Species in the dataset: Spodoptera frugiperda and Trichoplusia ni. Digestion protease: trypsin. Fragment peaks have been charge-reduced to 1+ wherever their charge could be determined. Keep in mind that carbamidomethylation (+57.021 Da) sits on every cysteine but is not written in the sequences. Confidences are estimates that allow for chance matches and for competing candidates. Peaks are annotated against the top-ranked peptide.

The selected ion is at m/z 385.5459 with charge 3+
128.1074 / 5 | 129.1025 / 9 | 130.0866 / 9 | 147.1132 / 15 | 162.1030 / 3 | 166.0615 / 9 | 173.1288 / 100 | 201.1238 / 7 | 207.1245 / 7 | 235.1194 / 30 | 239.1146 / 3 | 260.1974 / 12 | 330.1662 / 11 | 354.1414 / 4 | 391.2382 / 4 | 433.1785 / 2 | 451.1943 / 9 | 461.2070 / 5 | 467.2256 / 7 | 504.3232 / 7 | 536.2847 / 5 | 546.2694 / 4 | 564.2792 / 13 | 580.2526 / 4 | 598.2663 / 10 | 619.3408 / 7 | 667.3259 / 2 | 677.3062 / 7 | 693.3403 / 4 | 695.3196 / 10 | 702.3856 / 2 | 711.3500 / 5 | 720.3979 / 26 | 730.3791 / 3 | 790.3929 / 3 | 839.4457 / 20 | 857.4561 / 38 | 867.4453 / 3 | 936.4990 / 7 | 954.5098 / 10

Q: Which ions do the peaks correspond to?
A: 173.1288: a2, 857.4561: y7, 235.1194: internal PH, 720.3979: y6, 839.4457: y7-H2O, 147.1132: y1, 564.2792: internal PHTDL, 260.1974: y2, 330.1662: internal TDL, 954.5098: y8, 695.3196: internal PHTDLM, 130.0866: y1-NH3, 451.1943: internal PHTD, 129.1025: y1-H2O, 207.1245: internal PH-CO, 201.1238: b2, 936.4990: y8-H2O, 504.3232: y4, 467.2256: internal HTDL, 461.2070: internal TDLM, 536.2847: b5, 391.2382: y3, 354.1414: internal HTD, 239.1146: internal HT, 702.3856: y6-H2O

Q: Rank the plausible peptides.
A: SLPHTDLMLK [0.99]

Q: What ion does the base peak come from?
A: The ion at m/z 173.1288 is a2, corresponding to the first 2 residues (SL), charge 1+, minus CO.

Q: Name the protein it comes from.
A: Uncharacterized protein LOC113494674 (LOC113494674, A0A7E5VKN5, Trichoplusia ni), residues 192 to 201.

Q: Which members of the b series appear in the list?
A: b2 and b5.